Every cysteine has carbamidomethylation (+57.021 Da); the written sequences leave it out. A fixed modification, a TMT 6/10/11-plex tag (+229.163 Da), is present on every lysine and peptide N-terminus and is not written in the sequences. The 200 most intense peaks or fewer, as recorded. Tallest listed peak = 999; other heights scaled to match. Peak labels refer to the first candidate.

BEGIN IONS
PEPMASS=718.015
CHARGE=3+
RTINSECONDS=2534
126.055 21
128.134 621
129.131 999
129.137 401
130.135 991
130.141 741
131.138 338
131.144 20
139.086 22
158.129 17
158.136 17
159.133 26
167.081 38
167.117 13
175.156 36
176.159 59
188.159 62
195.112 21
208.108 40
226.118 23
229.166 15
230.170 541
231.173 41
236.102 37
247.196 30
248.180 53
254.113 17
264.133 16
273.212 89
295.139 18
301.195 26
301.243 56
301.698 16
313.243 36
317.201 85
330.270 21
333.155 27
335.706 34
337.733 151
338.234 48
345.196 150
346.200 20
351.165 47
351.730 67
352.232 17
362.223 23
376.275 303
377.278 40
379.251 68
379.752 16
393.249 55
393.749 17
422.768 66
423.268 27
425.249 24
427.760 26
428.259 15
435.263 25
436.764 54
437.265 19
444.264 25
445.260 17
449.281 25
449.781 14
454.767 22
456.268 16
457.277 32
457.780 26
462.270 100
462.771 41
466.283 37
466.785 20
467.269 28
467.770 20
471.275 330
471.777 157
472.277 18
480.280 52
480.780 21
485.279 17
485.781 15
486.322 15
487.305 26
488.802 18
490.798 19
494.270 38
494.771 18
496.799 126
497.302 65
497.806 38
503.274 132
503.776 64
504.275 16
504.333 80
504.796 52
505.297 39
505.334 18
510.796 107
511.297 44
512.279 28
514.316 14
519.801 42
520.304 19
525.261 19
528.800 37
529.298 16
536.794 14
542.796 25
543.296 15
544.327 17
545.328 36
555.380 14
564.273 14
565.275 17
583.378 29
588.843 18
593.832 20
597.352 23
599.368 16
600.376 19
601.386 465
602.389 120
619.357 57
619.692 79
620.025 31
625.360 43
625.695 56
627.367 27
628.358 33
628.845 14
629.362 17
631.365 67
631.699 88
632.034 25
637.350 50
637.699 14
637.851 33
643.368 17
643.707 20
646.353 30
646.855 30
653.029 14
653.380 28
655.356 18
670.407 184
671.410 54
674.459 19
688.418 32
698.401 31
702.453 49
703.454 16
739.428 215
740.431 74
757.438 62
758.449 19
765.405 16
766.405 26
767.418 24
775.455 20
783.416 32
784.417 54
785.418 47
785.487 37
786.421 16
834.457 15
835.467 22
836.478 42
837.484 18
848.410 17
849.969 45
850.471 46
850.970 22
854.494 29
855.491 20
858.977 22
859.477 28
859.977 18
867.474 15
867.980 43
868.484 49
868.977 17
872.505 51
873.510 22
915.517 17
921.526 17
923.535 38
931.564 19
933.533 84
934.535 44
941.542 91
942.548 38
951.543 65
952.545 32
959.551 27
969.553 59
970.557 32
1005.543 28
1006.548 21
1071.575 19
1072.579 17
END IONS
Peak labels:
376.275 → y1
504.333 → y2
601.386 → y3
301.195 → y3++
525.261 → y7++
345.196 → b1
702.453 → b2
351.730 → b2++
425.249 → b3++
486.322 → y2-H2O
487.305 → y2-NH3
583.378 → y3-H2O
670.407 → y4-H3PO4
335.706 → y4-H3PO4++
757.438 → y5-H3PO4
854.494 → y6-H3PO4
951.543 → y7-H3PO4
785.487 → b3-CH4SO
1005.543 → b5-H3PO4
503.274 → b5-H3PO4++
317.201 → a1
674.459 → a2
230.170 → cleaved tag
128.134 → reporter
129.131 → reporter
129.137 → reporter
130.135 → reporter
130.141 → reporter
131.138 → reporter
131.144 → reporter
231.173 → cleaved tag isotope
301.698 → y3++ isotope
346.200 → b1 isotope
352.232 → b2++ isotope
377.278 → y1 isotope
503.776 → b5-H3PO4++ isotope
504.275 → b5-H3PO4++ 2nd isotope
505.334 → y2 isotope
602.389 → y3 isotope
671.410 → y4-H3PO4 isotope
703.454 → b2 isotope
855.491 → y6-H3PO4 isotope
952.545 → y7-H3PO4 isotope
1006.548 → b5-H3PO4 isotope
Sequence: DKM[Oxidation]SS[Phospho]PPSS[Phospho]PQK
Certainty: 65%
Other contenders: DKM[Oxidation]SS[Phospho]PPS[Phospho]SPQK (15%); DKM[Oxidation]S[Phospho]SPPSS[Phospho]PQK (15%)
Taxon: Homo sapiens

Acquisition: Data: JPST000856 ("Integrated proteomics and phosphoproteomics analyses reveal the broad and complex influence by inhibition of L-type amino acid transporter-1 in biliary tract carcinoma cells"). Biological source: Homo sapiens. Experimental condition: strain: KKU-100; material: biliary tract cancer cells; extract: IMAC phosphopeptide enrichment. The protease here was trypsin. Acquired on Q Exactive.